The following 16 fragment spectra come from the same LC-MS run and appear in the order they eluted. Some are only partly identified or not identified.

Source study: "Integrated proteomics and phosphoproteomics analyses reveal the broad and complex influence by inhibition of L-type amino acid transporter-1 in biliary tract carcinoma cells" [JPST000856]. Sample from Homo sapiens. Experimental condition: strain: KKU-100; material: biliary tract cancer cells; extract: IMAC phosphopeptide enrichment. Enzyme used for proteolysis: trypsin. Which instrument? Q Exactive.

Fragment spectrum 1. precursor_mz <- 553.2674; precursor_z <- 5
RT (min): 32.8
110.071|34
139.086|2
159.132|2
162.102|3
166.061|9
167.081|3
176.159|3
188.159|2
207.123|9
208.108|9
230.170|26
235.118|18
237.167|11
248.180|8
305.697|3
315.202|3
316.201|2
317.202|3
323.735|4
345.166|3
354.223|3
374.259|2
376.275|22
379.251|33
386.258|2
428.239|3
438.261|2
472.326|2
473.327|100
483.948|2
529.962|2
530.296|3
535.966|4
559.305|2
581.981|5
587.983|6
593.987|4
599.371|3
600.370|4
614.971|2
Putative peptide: (tmt)-SK(tmt)T(ph)PSRQS(ph)HSSSS(ph)PHPK(tmt)
Chance of being right: 0.10
Close rivals: (tmt)-SK(tmt)T(ph)PSRQSHS(ph)SSS(ph)PHPK(tmt), 0.10; (tmt)-SK(tmt)T(ph)PSRQSHSSS(ph)S(ph)PHPK(tmt), 0.05; (tmt)-SK(tmt)T(ph)PSRQSHSS(ph)SS(ph)PHPK(tmt), 0.05
Same sequence; the site is what is uncertain.
Peaks accounted for (first sequence):
110.071|34 "Imm-H"
139.086|2 "?"
159.132|2 "?"
162.102|3 "?"
166.061|9 "?"
167.081|3 "?"
176.159|3 "?"
188.159|2 "?"
207.123|9 "PH-CO internal"
208.108|9 "?"
230.170|26 "whole tag"
235.118|18 "PH internal"
237.167|11 "y2^2"
248.180|8 "?"
305.697|3 "y3^2"
315.202|3 "?"
316.201|2 "?"
317.202|3 "b1"
323.735|4 "?"
345.166|3 "?"
354.223|3 "y4^2"
374.259|2 "?"
376.275|22 "y1"
379.251|33 "b3-H3PO4^2"
386.258|2 "?"
428.239|3 "b3^2"
438.261|2 "?"
472.326|2 "?"
473.327|100 "y2"
483.948|2 "?"
529.962|2 "?"
530.296|3 "?"
535.966|4 "?"
559.305|2 "?"
581.981|5 "?"
587.983|6 "?"
593.987|4 "?"
599.371|3 "?"
600.370|4 "?"
614.971|2 "?"

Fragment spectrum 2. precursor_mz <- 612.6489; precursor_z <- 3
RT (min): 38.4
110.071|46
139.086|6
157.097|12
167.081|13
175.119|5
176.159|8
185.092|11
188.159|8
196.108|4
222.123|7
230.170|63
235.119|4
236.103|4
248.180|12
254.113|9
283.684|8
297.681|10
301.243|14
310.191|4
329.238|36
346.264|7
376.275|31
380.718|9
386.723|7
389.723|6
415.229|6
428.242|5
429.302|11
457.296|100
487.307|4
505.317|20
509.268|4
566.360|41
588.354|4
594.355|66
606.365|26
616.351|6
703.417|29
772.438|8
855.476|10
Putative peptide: (tmt)-VQHPSSTS(ph)PTEK(tmt)
Chance of being right: 0.90
Cleavage: one end was not made by the enzyme
Peaks accounted for:
110.071|46 "Imm-H"
139.086|6 "?"
157.097|12 "PS-CO internal"
167.081|13 "PS-H2O internal"
175.119|5 "?"
176.159|8 "?"
185.092|11 "PS internal"
188.159|8 "?"
196.108|4 "?"
222.123|7 "?"
230.170|63 "whole tag"
235.119|4 "HP internal"
236.103|4 "?"
248.180|12 "?"
254.113|9 "?"
283.684|8 "?"
297.681|10 "b3^2"
301.243|14 "a1"
310.191|4 "?"
329.238|36 "b1"
346.264|7 "?"
376.275|31 "y1"
380.718|9 "b5-H2O^2"
386.723|7 "y5-H3PO4^2"
389.723|6 "b5^2"
415.229|6 "?"
428.242|5 "?"
429.302|11 "a2"
457.296|100 "b2"
487.307|4 "y2-H2O"
505.317|20 "y2"
509.268|4 "?"
566.360|41 "a3"
588.354|4 "y3-H2O"
594.355|66 "b3"
606.365|26 "y3"
616.351|6 "?"
703.417|29 "y4"
772.438|8 "y5-H3PO4"
855.476|10 "?"

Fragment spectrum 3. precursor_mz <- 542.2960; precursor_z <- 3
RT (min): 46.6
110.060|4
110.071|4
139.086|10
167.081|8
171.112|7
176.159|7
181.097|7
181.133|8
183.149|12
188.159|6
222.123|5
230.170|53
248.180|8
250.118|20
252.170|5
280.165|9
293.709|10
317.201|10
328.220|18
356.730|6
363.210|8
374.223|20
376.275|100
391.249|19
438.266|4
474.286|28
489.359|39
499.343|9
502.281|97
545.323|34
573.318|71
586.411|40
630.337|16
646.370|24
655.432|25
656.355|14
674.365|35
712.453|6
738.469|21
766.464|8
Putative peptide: (tmt)-SGQATPTS(ph)PIK(tmt)
Chance of being right: 0.98
Cleavage: one end was not made by the enzyme
Peaks accounted for:
110.060|4 "?"
110.071|4 "?"
139.086|10 "?"
167.081|8 "?"
171.112|7 "?"
176.159|7 "?"
181.097|7 "?"
181.133|8 "?"
183.149|12 "?"
188.159|6 "?"
222.123|5 "?"
230.170|53 "whole tag"
248.180|8 "?"
250.118|20 "?"
252.170|5 "?"
280.165|9 "?"
293.709|10 "y3^2"
317.201|10 "b1"
328.220|18 "y4-H3PO4^2"
356.730|6 "?"
363.210|8 "?"
374.223|20 "b2"
376.275|100 "y1"
391.249|19 "?"
438.266|4 "?"
474.286|28 "a3"
489.359|39 "y2"
499.343|9 "?"
502.281|97 "b3"
545.323|34 "a4"
573.318|71 "b4"
586.411|40 "y3"
630.337|16 "?"
646.370|24 "a5"
655.432|25 "y4-H3PO4"
656.355|14 "b5-H2O"
674.365|35 "b5"
712.453|6 "?"
738.469|21 "?"
766.464|8 "?"

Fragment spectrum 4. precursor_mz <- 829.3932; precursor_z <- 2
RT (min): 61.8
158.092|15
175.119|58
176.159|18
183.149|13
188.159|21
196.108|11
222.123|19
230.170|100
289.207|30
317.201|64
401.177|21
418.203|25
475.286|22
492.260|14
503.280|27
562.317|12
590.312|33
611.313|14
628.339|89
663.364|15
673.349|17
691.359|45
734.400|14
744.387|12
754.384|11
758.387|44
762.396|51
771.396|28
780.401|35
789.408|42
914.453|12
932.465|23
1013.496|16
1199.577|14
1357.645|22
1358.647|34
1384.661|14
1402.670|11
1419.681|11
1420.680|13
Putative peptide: (tmt)-SWSTATS(ph)PLGGER
Chance of being right: 0.95
Peaks accounted for:
158.092|15 "y1-NH3"
175.119|58 "y1"
176.159|18 "?"
183.149|13 "?"
188.159|21 "?"
196.108|11 "?"
222.123|19 "?"
230.170|100 "whole tag"
289.207|30 "a1"
317.201|64 "b1"
401.177|21 "y4-NH3"
418.203|25 "y4"
475.286|22 "a2"
492.260|14 "?"
503.280|27 "b2"
562.317|12 "a3"
590.312|33 "b3"
611.313|14 "y6-NH3"
628.339|89 "y6"
663.364|15 "a4"
673.349|17 "b4-H2O"
691.359|45 "b4"
734.400|14 "a5"
744.387|12 "b5-H2O"
754.384|11 "?"
758.387|44 "?"
762.396|51 "b5"
771.396|28 "?"
780.401|35 "precursor-H3PO4^2"
789.408|42 "?"
914.453|12 "?"
932.465|23 "b7-H3PO4"
1013.496|16 "?"
1199.577|14 "?"
1357.645|22 "?"
1358.647|34 "?"
1384.661|14 "?"
1402.670|11 "?"
1419.681|11 "?"
1420.680|13 "?"

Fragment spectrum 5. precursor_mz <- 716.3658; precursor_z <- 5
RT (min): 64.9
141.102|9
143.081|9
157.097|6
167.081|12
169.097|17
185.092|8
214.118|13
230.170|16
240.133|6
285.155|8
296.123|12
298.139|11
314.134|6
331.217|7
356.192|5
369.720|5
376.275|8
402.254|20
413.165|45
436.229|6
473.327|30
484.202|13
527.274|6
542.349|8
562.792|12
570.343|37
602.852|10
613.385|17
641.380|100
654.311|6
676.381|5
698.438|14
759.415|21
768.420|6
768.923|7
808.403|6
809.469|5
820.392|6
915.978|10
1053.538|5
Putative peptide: (tmt)-TAPAAPAEDAVAAAAAAPSEPSEPSRPS(ph)PQPK(tmt)
Chance of being right: 0.70
Close rivals: (tmt)-TAPAAPAEDAVAAAAAAPSEPSEPS(ph)RPSPQPK(tmt), 0.15; (tmt)-TAPAAPAEDAVAAAAAAPSEPS(ph)EPSRPSPQPK(tmt), 0.05
Same sequence; the site is what is uncertain.
Peaks accounted for (first sequence):
141.102|9 "AP-CO internal"
143.081|9 "AA internal"
157.097|6 "PS-CO internal"
167.081|12 "PS-H2O internal"
169.097|17 "AP internal"
185.092|8 "PS internal"
214.118|13 "AAA internal"
230.170|16 "whole tag"
240.133|6 "APA internal"
285.155|8 "AAAA internal"
296.123|12 "PSE-H2O internal"
298.139|11 "PAE internal"
314.134|6 "PSE internal"
331.217|7 "b1"
356.192|5 "?"
369.720|5 "?"
376.275|8 "y1"
402.254|20 "b2"
413.165|45 "PAED internal"
436.229|6 "?"
473.327|30 "y2"
484.202|13 "PAEDA internal"
527.274|6 "?"
542.349|8 "a4"
562.792|12 "?"
570.343|37 "b4"
602.852|10 "y9-H3PO4^2"
613.385|17 "a5"
641.380|100 "b5"
654.311|6 "?"
676.381|5 "?"
698.438|14 "y4"
759.415|21 "y12-H3PO4^2"
768.420|6 "?"
768.923|7 "?"
808.403|6 "y12^2"
809.469|5 "b7"
820.392|6 "?"
915.978|10 "y15-H3PO4^2"
1053.538|5 "b9"

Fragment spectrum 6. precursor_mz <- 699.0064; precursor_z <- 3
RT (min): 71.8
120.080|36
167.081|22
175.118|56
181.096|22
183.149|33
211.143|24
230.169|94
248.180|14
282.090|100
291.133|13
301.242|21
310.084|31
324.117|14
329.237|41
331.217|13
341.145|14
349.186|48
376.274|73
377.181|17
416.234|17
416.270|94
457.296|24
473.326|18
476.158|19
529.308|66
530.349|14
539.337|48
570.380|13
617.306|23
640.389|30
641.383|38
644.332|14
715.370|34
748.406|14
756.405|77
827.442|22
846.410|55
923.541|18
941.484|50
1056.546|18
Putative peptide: (tmt)-VSPQDANPLMAN(deam)GT(ph)LTR
Chance of being right: 0.90
Peaks accounted for:
120.080|36 "?"
167.081|22 "?"
175.118|56 "y1"
181.096|22 "?"
183.149|33 "PL-CO internal"
211.143|24 "PL internal"
230.169|94 "whole tag"
248.180|14 "?"
282.090|100 "?"
291.133|13 "?"
301.242|21 "a1"
310.084|31 "?"
324.117|14 "?"
329.237|41 "b1"
331.217|13 "?"
341.145|14 "PQD internal"
349.186|48 "?"
376.274|73 "?"
377.181|17 "?"
416.234|17 "?"
416.270|94 "b2"
457.296|24 "?"
473.326|18 "?"
476.158|19 "?"
529.308|66 "y5-H3PO4"
530.349|14 "?"
539.337|48 "?"
570.380|13 "?"
617.306|23 "?"
640.389|30 "?"
641.383|38 "b4"
644.332|14 "y6-H3PO4"
715.370|34 "y7-H3PO4"
748.406|14 "?"
756.405|77 "b5"
827.442|22 "b6"
846.410|55 "y8-H3PO4"
923.541|18 "?"
941.484|50 "b7"
1056.546|18 "y10-H3PO4"

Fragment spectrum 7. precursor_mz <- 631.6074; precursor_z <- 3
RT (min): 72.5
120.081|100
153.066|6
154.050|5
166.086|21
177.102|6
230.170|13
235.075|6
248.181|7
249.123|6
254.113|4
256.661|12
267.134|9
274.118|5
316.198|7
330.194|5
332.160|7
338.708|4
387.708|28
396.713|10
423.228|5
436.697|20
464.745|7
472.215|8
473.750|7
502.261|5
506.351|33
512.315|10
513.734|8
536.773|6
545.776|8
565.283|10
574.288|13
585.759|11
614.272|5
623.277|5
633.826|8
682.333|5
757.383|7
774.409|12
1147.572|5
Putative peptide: (tmt)-RGS(ph)FDATGSGFSM(ox)TF
Chance of being right: 0.65
Peaks accounted for:
120.081|100 "Imm-F"
153.066|6 "?"
154.050|5 "?"
166.086|21 "y1"
177.102|6 "?"
230.170|13 "whole tag"
235.075|6 "SM(ox) internal"
248.181|7 "?"
249.123|6 "y2-H2O"
254.113|4 "?"
256.661|12 "b3-H3PO4^2"
267.134|9 "y2"
274.118|5 "?"
316.198|7 "?"
330.194|5 "b4-H3PO4^2"
332.160|7 "?"
338.708|4 "?"
387.708|28 "b5-H3PO4^2"
396.713|10 "?"
423.228|5 "b6-H3PO4^2"
436.697|20 "b5^2"
464.745|7 "?"
472.215|8 "b6^2"
473.750|7 "b7-H3PO4^2"
502.261|5 "b8-H3PO4^2"
506.351|33 "?"
512.315|10 "b3-H3PO4"
513.734|8 "b7-H2O^2"
536.773|6 "?"
545.776|8 "b9-H3PO4^2"
565.283|10 "?"
574.288|13 "b10-H3PO4^2"
585.759|11 "b9-H2O^2"
614.272|5 "b10-H2O^2"
623.277|5 "b10^2"
633.826|8 "?"
682.333|5 "?"
757.383|7 "?"
774.409|12 "b5-H3PO4"
1147.572|5 "b10-H3PO4"

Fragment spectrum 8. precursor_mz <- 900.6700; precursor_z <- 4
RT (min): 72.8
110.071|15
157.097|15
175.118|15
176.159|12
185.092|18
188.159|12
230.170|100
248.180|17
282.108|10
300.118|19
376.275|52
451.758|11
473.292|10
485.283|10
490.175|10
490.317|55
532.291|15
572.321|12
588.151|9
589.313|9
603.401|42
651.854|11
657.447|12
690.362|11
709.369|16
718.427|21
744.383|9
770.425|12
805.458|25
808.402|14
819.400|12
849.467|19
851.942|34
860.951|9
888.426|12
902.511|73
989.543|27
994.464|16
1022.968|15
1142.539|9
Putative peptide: (tmt)-SSQGTES(ph)GK(tmt)DS(ph)EQEN(deam)GLGSLSPSDLNK(tmt)
Chance of being right: 0.50
Close rivals: (tmt)-SSQGTES(ph)GK(tmt)DSEQENGLGS(ph)LSPSDLNK(tmt) picked at isotope +1, 0.20; (tmt)-SSQGTES(ph)GK(tmt)DS(ph)EQENGLGSLSPSDLNK(tmt) picked at isotope +1, 0.15
Peaks accounted for (first sequence):
110.071|15 "?"
157.097|15 "SP-CO internal"
175.118|15 "?"
176.159|12 "?"
185.092|18 "SP internal"
188.159|12 "?"
230.170|100 "whole tag"
248.180|17 "?"
282.108|10 "PSD-H2O internal"
300.118|19 "PSD internal"
376.275|52 "y1"
451.758|11 "y6^2"
473.292|10 "y2-NH3"
485.283|10 "?"
490.175|10 "?"
490.317|55 "y2"
532.291|15 "b3"
572.321|12 "?"
588.151|9 "?"
589.313|9 "b4"
603.401|42 "y3"
651.854|11 "b9-H3PO4^2"
657.447|12 "?"
690.362|11 "b5"
709.369|16 "b10-H3PO4^2"
718.427|21 "y4"
744.383|9 "?"
770.425|12 "?"
805.458|25 "y5"
808.402|14 "?"
819.400|12 "b6"
849.467|19 "?"
851.942|34 "?"
860.951|9 "?"
888.426|12 "b7-H3PO4"
902.511|73 "y6"
989.543|27 "y7"
994.464|16 "?"
1022.968|15 "?"
1142.539|9 "?"

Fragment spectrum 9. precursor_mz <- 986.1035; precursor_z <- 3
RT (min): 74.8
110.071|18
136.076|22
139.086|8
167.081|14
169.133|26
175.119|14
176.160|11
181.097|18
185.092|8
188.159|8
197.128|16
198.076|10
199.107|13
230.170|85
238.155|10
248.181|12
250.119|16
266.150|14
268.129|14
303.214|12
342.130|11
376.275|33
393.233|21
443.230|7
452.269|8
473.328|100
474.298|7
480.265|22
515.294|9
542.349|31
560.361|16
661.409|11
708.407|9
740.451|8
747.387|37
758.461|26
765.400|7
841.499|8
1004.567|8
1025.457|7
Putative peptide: (tmt)-YSPTSPT(ph)YS(ph)PTSPVYT(ph)PTSPK(tmt)
Chance of being right: 0.45
Close rivals: (tmt)-YSPTSPTY(ph)S(ph)PTSPVYT(ph)PTSPK(tmt), 0.30; (tmt)-YSPTSPT(ph)Y(ph)SPTSPVYT(ph)PTSPK(tmt), 0.10
Same sequence; the site is what is uncertain.
Peaks accounted for (first sequence):
110.071|18 "?"
136.076|22 "Imm-Y"
139.086|8 "?"
167.081|14 "SP-H2O internal"
169.133|26 "PV-CO internal"
175.119|14 "?"
176.160|11 "?"
181.097|18 "PT-H2O internal"
185.092|8 "SP internal"
188.159|8 "?"
197.128|16 "PV internal"
198.076|10 "?"
199.107|13 "PT internal"
230.170|85 "whole tag"
238.155|10 "?"
248.181|12 "?"
250.119|16 "?"
266.150|14 "?"
268.129|14 "?"
303.214|12 "?"
342.130|11 "?"
376.275|33 "y1"
393.233|21 "b1"
443.230|7 "?"
452.269|8 "a2"
473.328|100 "y2"
474.298|7 "?"
480.265|22 "b2"
515.294|9 "?"
542.349|31 "y3-H2O"
560.361|16 "y3"
661.409|11 "y4"
708.407|9 "?"
740.451|8 "y5-H2O"
747.387|37 "b5-H2O"
758.461|26 "y5"
765.400|7 "b5"
841.499|8 "y6-H3PO4"
1004.567|8 "y7-H3PO4"
1025.457|7 "b7-H2O"

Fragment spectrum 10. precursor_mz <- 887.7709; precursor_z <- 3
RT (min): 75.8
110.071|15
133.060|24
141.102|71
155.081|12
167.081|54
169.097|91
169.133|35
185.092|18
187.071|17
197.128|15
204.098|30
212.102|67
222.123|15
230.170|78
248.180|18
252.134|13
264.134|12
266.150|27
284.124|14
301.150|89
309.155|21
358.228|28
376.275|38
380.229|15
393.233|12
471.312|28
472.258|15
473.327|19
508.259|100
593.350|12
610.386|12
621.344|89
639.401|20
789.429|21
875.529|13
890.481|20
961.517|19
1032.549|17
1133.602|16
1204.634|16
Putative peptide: (tmt)-YDIPATAATATSPTPNPVPS(ph)VPAN
Chance of being right: 0.55
Close rivals: (tmt)-YDIPATAATATS(ph)PTPNPVPSVPAN, 0.20; (tmt)-YDIPATAATATSPT(ph)PNPVPSVPAN, 0.20
Same sequence; the site is what is uncertain.
Peaks accounted for (first sequence):
110.071|15 "?"
133.060|24 "y1"
141.102|71 "?"
155.081|12 "?"
167.081|54 "?"
169.097|91 "?"
169.133|35 "?"
185.092|18 "?"
187.071|17 "y2-NH3"
197.128|15 "?"
204.098|30 "y2"
212.102|67 "?"
222.123|15 "?"
230.170|78 "whole tag"
248.180|18 "?"
252.134|13 "?"
264.134|12 "?"
266.150|27 "?"
284.124|14 "y3-NH3"
301.150|89 "y3"
309.155|21 "PNP internal"
358.228|28 "?"
376.275|38 "?"
380.229|15 "?"
393.233|12 "b1"
471.312|28 "?"
472.258|15 "?"
473.327|19 "?"
508.259|100 "b2"
593.350|12 "a3"
610.386|12 "?"
621.344|89 "b3"
639.401|20 "?"
789.429|21 "b5"
875.529|13 "?"
890.481|20 "b6"
961.517|19 "b7"
1032.549|17 "b8"
1133.602|16 "b9"
1204.634|16 "b10"

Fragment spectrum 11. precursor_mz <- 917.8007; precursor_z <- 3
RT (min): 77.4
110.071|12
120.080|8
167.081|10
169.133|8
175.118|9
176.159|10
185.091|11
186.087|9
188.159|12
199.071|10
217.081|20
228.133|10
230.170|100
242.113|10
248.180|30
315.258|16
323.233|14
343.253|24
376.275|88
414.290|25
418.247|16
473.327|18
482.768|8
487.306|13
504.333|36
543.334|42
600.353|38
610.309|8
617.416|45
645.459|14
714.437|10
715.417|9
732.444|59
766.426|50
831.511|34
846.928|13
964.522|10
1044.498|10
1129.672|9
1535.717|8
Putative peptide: (tmt)-IAEGPS(ph)PTSEGASEANLVDLQK(tmt)
Chance of being right: 0.98
Cleavage: one end was not made by the enzyme
Peaks accounted for:
110.071|12 "?"
120.080|8 "?"
167.081|10 "?"
169.133|8 "?"
175.118|9 "?"
176.159|10 "?"
185.091|11 "?"
186.087|9 "AN internal"
188.159|12 "?"
199.071|10 "SE-H2O internal"
217.081|20 "SE internal"
228.133|10 "NL internal"
230.170|100 "whole tag"
242.113|10 "?"
248.180|30 "?"
315.258|16 "a1"
323.233|14 "?"
343.253|24 "b1"
376.275|88 "y1"
414.290|25 "b2"
418.247|16 "?"
473.327|18 "?"
482.768|8 "?"
487.306|13 "y2-NH3"
504.333|36 "y2"
543.334|42 "b3"
600.353|38 "b4"
610.309|8 "?"
617.416|45 "y3"
645.459|14 "?"
714.437|10 "y4-H2O"
715.417|9 "y4-NH3"
732.444|59 "y4"
766.426|50 "b6-H3PO4"
831.511|34 "y5"
846.928|13 "?"
964.522|10 "b8-H3PO4"
1044.498|10 "b8-H2O"
1129.672|9 "y8"
1535.717|8 "?"

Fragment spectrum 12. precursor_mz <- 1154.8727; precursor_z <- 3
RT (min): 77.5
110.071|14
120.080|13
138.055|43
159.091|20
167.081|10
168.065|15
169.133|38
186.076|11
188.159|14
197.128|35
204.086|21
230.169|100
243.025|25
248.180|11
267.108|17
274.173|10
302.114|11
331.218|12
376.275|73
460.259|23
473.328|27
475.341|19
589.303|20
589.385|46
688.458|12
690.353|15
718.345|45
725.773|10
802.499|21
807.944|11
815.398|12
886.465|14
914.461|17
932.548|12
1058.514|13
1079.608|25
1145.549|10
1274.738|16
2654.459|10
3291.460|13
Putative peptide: (tmt)-TEEEPVSGSS(ph)GSWDQSSQPVFENVNVK(tmt) picked at isotope +1
Chance of being right: 0.30
Close rivals: (tmt)-TEEEPVSGSSGS(ph)WDQSSQPVFENVNVK(tmt) picked at isotope +1, 0.25; (tmt)-TEEEPVSGSSGSWDQS(ph)SQPVFENVNVK(tmt) picked at isotope +1, 0.20; (tmt)-TEEEPVSGSSGSWDQSS(ph)QPVFENVNVK(tmt) picked at isotope +1, 0.15
Same sequence; the site is what is uncertain.
Peaks accounted for (first sequence):
110.071|14 "?"
120.080|13 "Imm-F"
138.055|43 "?"
159.091|20 "Imm-W"
167.081|10 "?"
168.065|15 "?"
169.133|38 "PV-CO internal"
186.076|11 "?"
188.159|14 "?"
197.128|35 "PV internal"
204.086|21 "?"
230.169|100 "whole tag"
243.025|25 "?"
248.180|11 "?"
267.108|17 "?"
274.173|10 "?"
302.114|11 "WD internal"
331.218|12 "b1"
376.275|73 "y1"
460.259|23 "b2"
473.328|27 "?"
475.341|19 "y2"
589.303|20 "b3"
589.385|46 "y3"
688.458|12 "y4"
690.353|15 "a4"
718.345|45 "b4"
725.773|10 "?"
802.499|21 "y5"
807.944|11 "?"
815.398|12 "b5"
886.465|14 "a6"
914.461|17 "b6"
932.548|12 "?"
1058.514|13 "b8"
1079.608|25 "?"
1145.549|10 "b9"
1274.738|16 "y9"
2654.459|10 "?"
3291.460|13 "?"

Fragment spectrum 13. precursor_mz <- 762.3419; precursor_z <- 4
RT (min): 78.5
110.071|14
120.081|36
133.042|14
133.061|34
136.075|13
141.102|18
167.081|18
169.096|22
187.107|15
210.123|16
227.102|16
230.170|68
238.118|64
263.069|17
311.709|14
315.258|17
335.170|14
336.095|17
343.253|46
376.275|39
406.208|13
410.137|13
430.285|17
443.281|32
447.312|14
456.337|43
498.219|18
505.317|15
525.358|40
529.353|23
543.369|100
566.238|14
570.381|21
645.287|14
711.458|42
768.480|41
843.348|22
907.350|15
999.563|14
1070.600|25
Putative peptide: (tmt)-LLSPAGSSGAPAS(ph)PAC(cam)SSPPSSEFM(ox)DVN picked at isotope +1
Chance of being right: 0.40
Close rivals: (tmt)-LLSPAGSSGAPASPAC(cam)SS(ph)PPSSEFM(ox)DVN picked at isotope +1, 0.25; (tmt)-LLSPAGSSGAPASPAC(cam)SSPPS(ph)SEFM(ox)DVN picked at isotope +1, 0.10; (tmt)-LLSPAGSSGAPASPAC(cam)SSPPSS(ph)EFM(ox)DVN picked at isotope +1, 0.10
Same sequence; the site is what is uncertain.
Peaks accounted for (first sequence):
110.071|14 "?"
120.081|36 "Imm-F"
133.042|14 "Imm-C(cam)"
133.061|34 "y1"
136.075|13 "?"
141.102|18 "PA-CO internal"
167.081|18 "?"
169.096|22 "PA internal"
187.107|15 "?"
210.123|16 "?"
227.102|16 "?"
230.170|68 "whole tag"
238.118|64 "?"
263.069|17 "M(ox)D internal"
311.709|14 "?"
315.258|17 "a1"
335.170|14 "?"
336.095|17 "PAS(ph) internal"
343.253|46 "b1"
376.275|39 "?"
406.208|13 "?"
410.137|13 "FM(ox)D internal"
430.285|17 "?"
443.281|32 "?"
447.312|14 "?"
456.337|43 "b2"
498.219|18 "PPSSE internal"
505.317|15 "?"
525.358|40 "b3-H2O"
529.353|23 "?"
543.369|100 "b3"
566.238|14 "?"
570.381|21 "?"
645.287|14 "PPSSEF internal"
711.458|42 "b5"
768.480|41 "b6"
843.348|22 "?"
907.350|15 "?"
999.563|14 "b9"
1070.600|25 "b10"

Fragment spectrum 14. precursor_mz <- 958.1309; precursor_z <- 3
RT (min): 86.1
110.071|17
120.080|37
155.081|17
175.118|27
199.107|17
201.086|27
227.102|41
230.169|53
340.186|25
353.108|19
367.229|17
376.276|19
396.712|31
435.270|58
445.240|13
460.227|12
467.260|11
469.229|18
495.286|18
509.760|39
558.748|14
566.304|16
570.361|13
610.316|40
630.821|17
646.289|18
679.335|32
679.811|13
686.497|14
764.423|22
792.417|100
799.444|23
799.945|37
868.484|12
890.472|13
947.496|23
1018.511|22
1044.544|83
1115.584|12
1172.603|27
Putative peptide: (tmt)-HQN(deam)S(ph)LPELEAAEAGAPGSGPVDLFR
Chance of being right: 0.90
Peaks accounted for:
110.071|17 "Imm-H"
120.080|37 "Imm-F"
155.081|17 "PG internal"
175.118|27 "y1"
199.107|17 "PE-CO internal"
201.086|27 "EA internal"
227.102|41 "PE internal"
230.169|53 "whole tag"
340.186|25 "LPE internal"
353.108|19 "?"
367.229|17 "b1"
376.276|19 "?"
396.712|31 "b5-H3PO4^2"
435.270|58 "y3"
445.240|13 "b6-H3PO4^2"
460.227|12 "?"
467.260|11 "?"
469.229|18 "PELE internal"
495.286|18 "b2"
509.760|39 "b7-H3PO4^2"
558.748|14 "b7^2"
566.304|16 "b8-H3PO4^2"
570.361|13 "?"
610.316|40 "b3"
630.821|17 "b9-H3PO4^2"
646.289|18 "?"
679.335|32 "b4-H3PO4"
679.811|13 "b9^2"
686.497|14 "?"
764.423|22 "?"
792.417|100 "b5-H3PO4"
799.444|23 "?"
799.945|37 "?"
868.484|12 "?"
890.472|13 "y8"
947.496|23 "y9"
1018.511|22 "b7-H3PO4"
1044.544|83 "y10"
1115.584|12 "y11"
1172.603|27 "y12"

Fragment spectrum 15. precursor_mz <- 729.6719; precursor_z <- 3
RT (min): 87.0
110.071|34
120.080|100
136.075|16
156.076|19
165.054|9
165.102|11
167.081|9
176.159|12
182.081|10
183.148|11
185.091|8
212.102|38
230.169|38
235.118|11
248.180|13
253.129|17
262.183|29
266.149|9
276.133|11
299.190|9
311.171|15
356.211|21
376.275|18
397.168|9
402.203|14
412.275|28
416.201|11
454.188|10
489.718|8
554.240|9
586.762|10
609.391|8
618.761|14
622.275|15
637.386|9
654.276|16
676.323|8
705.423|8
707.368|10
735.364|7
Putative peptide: (tmt)-S(ph)LPSHM(ox)EEAPNVFQLY
Chance of being right: 0.98
Cleavage: one end was not made by the enzyme
Peaks accounted for:
110.071|34 "Imm-H"
120.080|100 "Imm-F"
136.075|16 "Imm-Y"
156.076|19 "?"
165.054|9 "?"
165.102|11 "?"
167.081|9 "?"
176.159|12 "?"
182.081|10 "y1"
183.148|11 "?"
185.091|8 "?"
212.102|38 "?"
230.169|38 "whole tag"
235.118|11 "?"
248.180|13 "?"
253.129|17 "?"
262.183|29 "?"
266.149|9 "?"
276.133|11 "?"
299.190|9 "?"
311.171|15 "PNV internal"
356.211|21 "?"
376.275|18 "?"
397.168|9 "b1"
402.203|14 "?"
412.275|28 "b2-H3PO4"
416.201|11 "b5^2"
454.188|10 "?"
489.718|8 "b6^2"
554.240|9 "b7^2"
586.762|10 "?"
609.391|8 "?"
618.761|14 "b8^2"
622.275|15 "?"
637.386|9 "?"
654.276|16 "b9^2"
676.323|8 "b4-H2O"
705.423|8 "?"
707.368|10 "?"
735.364|7 "?"

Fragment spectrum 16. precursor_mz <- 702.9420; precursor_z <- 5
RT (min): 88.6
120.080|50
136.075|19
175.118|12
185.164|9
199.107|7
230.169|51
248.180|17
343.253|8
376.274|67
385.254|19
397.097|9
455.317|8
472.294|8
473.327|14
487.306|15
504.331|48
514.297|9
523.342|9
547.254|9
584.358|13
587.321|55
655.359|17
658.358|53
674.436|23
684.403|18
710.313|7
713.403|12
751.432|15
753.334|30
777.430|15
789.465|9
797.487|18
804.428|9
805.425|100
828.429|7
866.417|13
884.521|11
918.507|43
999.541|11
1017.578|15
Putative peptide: (tmt)-LEDAFIVIS(ph)DS(ph)DGEEPK(tmt)EEN(deam)GLQK(tmt)
Chance of being right: 0.85
Peaks accounted for:
120.080|50 "Imm-F"
136.075|19 "?"
175.118|12 "?"
185.164|9 "?"
199.107|7 "?"
230.169|51 "whole tag"
248.180|17 "?"
343.253|8 "b1"
376.274|67 "y1"
385.254|19 "?"
397.097|9 "?"
455.317|8 "PK(tmt) internal"
472.294|8 "b2"
473.327|14 "?"
487.306|15 "y2-NH3"
504.331|48 "y2"
514.297|9 "?"
523.342|9 "?"
547.254|9 "?"
584.358|13 "EPK(tmt) internal"
587.321|55 "b3"
655.359|17 "?"
658.358|53 "b4"
674.436|23 "y4"
684.403|18 "?"
710.313|7 "?"
713.403|12 "EEPK(tmt) internal"
751.432|15 "y9^2"
753.334|30 "?"
777.430|15 "a5"
789.465|9 "y5"
797.487|18 "?"
804.428|9 "?"
805.425|100 "b5"
828.429|7 "PK(tmt)EEN(deam) internal"
866.417|13 "?"
884.521|11 "?"
918.507|43 "b6"
999.541|11 "?"
1017.578|15 "b7"